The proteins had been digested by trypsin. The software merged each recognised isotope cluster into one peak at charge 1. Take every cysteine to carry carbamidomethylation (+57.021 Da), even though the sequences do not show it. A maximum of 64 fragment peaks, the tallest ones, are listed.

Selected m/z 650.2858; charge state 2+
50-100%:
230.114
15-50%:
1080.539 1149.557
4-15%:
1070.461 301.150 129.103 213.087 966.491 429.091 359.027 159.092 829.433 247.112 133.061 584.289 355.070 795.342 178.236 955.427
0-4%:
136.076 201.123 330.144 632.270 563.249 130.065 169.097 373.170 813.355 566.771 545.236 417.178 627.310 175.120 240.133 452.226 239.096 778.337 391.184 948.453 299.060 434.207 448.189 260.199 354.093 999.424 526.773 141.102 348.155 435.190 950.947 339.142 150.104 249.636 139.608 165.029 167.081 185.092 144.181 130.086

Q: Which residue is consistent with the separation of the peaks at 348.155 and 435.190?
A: Here the gap is 87.035, a match for serine (S) with its residue mass of 87.032.

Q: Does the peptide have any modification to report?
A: No.

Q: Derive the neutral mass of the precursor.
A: Computed: 1298.557 Da. Method: (m/z − 1.00728) × 2.

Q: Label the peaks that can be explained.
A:
- y1, 133.06
- imm. Y, 136.08
- internal AP-28, 141.10
- imm. W, 159.09
- b2-18, 167.08
- internal AP, 169.10
- b2, 185.09
- y2-17, 213.09
- y2, 230.11
- y3, 301.15
- b3-18, 330.14
- b3, 348.16
- b4-18, 417.18
- b4, 435.19
- b5-18, 545.24
- b5, 563.25
- b6-18, 632.27
- b7-18, 795.34
- b7, 813.36
- b8, 999.42
- b9, 1070.46

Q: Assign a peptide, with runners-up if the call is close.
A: {"PSYSQSYWAPN": 0.99}

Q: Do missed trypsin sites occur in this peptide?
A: No missed sites.

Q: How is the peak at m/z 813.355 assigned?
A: m/z: 813.355 | Ion: b7 | Description: the first 7 residues (PSYSQSY), charge 1+